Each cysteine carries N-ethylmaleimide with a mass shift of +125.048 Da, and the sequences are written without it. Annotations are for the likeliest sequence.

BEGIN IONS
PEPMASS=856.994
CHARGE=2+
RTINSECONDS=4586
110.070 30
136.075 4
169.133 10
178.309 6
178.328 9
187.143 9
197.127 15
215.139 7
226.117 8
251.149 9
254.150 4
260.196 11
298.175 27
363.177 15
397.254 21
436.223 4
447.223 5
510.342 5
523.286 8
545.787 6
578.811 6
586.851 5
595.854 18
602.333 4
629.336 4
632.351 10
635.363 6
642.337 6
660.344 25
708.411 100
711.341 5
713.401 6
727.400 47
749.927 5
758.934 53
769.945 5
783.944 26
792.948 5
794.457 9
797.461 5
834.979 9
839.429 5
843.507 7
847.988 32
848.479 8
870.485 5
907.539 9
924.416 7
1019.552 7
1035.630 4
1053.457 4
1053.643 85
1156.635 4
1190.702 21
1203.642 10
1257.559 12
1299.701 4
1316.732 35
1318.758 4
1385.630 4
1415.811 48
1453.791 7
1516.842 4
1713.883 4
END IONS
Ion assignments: 260.20 y2 +LK; 397.25 y3 +H; 510.34 y4 +L; 843.51 y7 +GYI; 1053.64 y9 +PL; 1190.70 y10 +H; 595.85 y10++; 1318.76 y11 +Q; 1415.81 y12 +P; 708.41 y12++; 758.93 y13++ +T; 197.13 b2 +PV; 298.18 b3 +T; 523.29 b5 +PQ; 660.34 b6 +H; 870.49 b8 +PL; 545.79 b10++ +GY; 1203.64 b11 +I; 602.33 b11++; 1316.73 b12 +L; 1453.79 b13 +H; 727.40 b13++; 783.94 b14++ +L; 749.93 y13-H2O++; 642.34 b6-H2O; 1299.70 b12-NH3; 169.13 a2; 632.35 a6; 847.99 p-H2O++; 848.48 p-NH3++; 226.12 internal PQ; 251.15 internal LH; 363.18 internal PQH; 110.07 imm. H; 136.08 imm. Y
Top hit: PVTPQHPLGYILHLK (0.99)
Formula: C82H129N21O19 | Bonds covered: 11 of 14 | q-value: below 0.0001 | Observed mass: 1711.973 Da | Termini: one end was not made by the enzyme

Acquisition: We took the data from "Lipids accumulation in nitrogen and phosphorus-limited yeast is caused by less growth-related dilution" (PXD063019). Organisms in this study: Yarrowia lipolytica and Rhodotorula toruloides. Experimental condition: strain: IFO0880; material: cells; method: label-free data-dependent acquisition, Orbitrap Fusion Lumos. The proteins had been digested by trypsin. Fragment ions were generated by HCD.